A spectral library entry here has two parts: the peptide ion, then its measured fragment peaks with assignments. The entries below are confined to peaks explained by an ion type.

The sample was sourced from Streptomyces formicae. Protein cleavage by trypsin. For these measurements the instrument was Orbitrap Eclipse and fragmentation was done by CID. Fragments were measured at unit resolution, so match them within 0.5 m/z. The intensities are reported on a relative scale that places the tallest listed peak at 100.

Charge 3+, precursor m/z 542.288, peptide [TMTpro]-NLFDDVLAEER
304.17	7	y2
433.21	30	y3
455.28	22	b5++
504.19	59	y4
504.72	100	b6++
532.33	14	b2
561.29	43	b7++
596.84	31	b8++
617.34	66	y5
618.35	14	y5 13C
909.48	24	b5
1008.55	10	b6
Confidence: 99%